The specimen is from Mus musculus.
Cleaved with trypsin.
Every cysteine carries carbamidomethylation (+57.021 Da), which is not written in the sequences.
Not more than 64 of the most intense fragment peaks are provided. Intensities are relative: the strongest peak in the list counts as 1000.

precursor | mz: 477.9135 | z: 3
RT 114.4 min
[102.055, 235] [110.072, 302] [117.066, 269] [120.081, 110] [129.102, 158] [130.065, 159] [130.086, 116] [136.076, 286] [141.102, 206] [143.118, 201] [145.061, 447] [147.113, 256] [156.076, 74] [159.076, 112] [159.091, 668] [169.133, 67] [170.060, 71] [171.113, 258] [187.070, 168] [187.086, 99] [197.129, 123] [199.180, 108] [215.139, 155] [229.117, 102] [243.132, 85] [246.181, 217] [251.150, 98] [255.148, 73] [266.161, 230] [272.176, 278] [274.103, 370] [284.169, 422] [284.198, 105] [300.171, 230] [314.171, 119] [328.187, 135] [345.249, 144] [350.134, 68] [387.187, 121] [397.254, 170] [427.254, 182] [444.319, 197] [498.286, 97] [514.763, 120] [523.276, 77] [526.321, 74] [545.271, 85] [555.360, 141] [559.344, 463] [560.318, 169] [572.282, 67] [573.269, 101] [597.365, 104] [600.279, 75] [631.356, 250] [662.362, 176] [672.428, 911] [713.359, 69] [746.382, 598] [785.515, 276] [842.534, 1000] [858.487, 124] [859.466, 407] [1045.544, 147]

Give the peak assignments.
y_1: 147.113
y_2: 284.169
y_3: 397.254
y_4: 560.318
y_5: 631.356
y_6: 746.382
y_7: 859.466
y_8: 1045.544
y_8^2+: 523.276
b_2: 145.061
b_3: 274.103
b_4: 387.187
b_5: 573.269
y_1-H2O: 129.102
y_1-NH3: 130.086
y_2-H2O: 266.161
y_8-NH3^2+: 514.763
a_2: 117.066
a_5: 545.271
DAY internal: 350.134
imm(E): 102.055
imm(H): 110.072
imm(Y): 136.076
imm(W): 159.091

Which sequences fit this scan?
#1 SGELWLDAYLHK (99%)
Probable second peptide in the scan: LGILDVVVK/2 at m/z 478.31, with b_2 171.113, y_2 246.181, b_3 284.198, y_3 345.249, y_4 444.319, y_5 559.344, y_6 672.428, y_7 785.515, y_8 842.534